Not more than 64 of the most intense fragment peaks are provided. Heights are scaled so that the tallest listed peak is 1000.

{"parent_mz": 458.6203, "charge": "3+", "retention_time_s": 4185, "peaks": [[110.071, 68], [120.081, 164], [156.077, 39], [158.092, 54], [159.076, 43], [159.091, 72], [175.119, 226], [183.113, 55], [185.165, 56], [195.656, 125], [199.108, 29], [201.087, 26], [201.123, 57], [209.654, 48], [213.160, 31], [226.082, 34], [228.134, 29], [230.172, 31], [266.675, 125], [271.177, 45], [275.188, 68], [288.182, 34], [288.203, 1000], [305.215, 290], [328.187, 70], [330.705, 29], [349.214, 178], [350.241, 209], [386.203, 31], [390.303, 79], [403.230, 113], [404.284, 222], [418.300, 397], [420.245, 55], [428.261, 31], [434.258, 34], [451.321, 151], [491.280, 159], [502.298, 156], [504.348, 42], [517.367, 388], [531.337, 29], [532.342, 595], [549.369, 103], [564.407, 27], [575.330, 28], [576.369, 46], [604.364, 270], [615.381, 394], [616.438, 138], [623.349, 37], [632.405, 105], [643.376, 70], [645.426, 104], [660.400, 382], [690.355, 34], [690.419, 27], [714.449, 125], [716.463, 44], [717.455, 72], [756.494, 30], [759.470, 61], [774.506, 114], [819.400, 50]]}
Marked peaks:
| m/z | ion |
|---|---|
| 158.09 | y1-17 |
| 175.12 | y1 |
| 185.17 | int. VL-28 |
| 213.16 | int. VL |
| 228.13 | int. QV |
| 271.18 | y2-17 |
| 288.20 | y2 |
| 305.22 | intact tag |
| 328.19 | int. LVD |
| 349.21 | y6-17^2 |
| 386.20 | y3-17 |
| 390.30 | a1 |
| 403.23 | y3 |
| 418.30 | b1 |
| 502.30 | y4 |
| 504.35 | a2 |
| 532.34 | b2 |
| 615.38 | y5 |
| 632.41 | a3 |
| 643.38 | b3-17 |
| 660.40 | b3 |
| 714.45 | y6 |
| 759.47 | b4 |
Putative peptide: [TMTpro]-LNQVLVDIR
Conf.: very high
Intensity explained: 57%
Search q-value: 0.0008
From protein: Anillin (ANLN, Q9NQW6)
Location: 1102-1110
Species: Homo sapiens
Order taken from the database: none

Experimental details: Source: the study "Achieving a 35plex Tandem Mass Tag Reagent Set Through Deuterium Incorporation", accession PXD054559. Species of origin: Homo sapiens. Sample conditions: material: cells. Digest: trypsin. Fragmentation: HCD.